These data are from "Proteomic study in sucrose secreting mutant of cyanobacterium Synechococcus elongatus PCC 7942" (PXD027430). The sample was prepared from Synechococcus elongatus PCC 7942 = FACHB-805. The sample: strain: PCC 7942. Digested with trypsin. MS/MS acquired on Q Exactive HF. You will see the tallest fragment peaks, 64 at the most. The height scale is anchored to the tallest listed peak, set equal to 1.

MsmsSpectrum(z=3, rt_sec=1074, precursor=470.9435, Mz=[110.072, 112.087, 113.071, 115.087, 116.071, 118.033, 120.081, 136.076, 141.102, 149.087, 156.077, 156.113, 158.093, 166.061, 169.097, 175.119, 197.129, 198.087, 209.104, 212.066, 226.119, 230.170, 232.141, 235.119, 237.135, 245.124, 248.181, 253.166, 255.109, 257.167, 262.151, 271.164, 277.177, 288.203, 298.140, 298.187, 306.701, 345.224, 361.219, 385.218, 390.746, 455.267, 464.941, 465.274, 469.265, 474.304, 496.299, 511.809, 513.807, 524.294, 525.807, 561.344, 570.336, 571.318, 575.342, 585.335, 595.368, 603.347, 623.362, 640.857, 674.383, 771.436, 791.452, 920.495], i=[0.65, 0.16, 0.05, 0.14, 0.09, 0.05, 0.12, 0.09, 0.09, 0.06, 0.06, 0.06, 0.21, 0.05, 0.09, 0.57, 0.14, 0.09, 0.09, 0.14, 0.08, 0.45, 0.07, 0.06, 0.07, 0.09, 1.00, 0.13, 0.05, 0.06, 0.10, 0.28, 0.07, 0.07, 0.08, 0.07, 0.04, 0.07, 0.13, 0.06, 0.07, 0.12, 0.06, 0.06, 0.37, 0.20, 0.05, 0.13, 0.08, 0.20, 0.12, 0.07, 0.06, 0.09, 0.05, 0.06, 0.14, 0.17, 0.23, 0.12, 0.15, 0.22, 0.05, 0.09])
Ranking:
#1 IRDRVPAELVSR | 99%
Modifications: none | Chemical formula: C60H107N21O18 | Explained intensity: 49% | Cleavages seen: 10 of 11 | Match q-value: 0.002 | Species: Synechococcus elongatus | Precursor neutral mass: 1409.809 Da
What each peak is: 112.09 = imm. R-NH3; 141.10 = internal PA-CO; 158.09 = y(1)-NH3; 169.10 = internal PA; 175.12 = y(1); 197.13 = internal VP; 245.12 = y(2)-NH3; 253.17 = b(2)-NH3; 262.15 = y(2); 271.16 = b(4)++; 298.14 = internal PAE; 361.22 = y(3); 385.22 = b(3); 464.94 = parent-H2O+++; 465.27 = parent-H2O+++ iso1; 469.27 = b(8)++; 474.30 = y(4); 513.81 = y(9)++; 524.29 = b(4)-NH3; 525.81 = b(9)++; 571.32 = y(10)++; 575.34 = b(10)++; 585.34 = y(5)-H2O; 603.35 = y(5); 623.36 = b(5)-NH3; 640.86 = y(11)-NH3++; 674.38 = y(6); 771.44 = y(7); 791.45 = b(7)-NH3; 920.50 = b(8)-NH3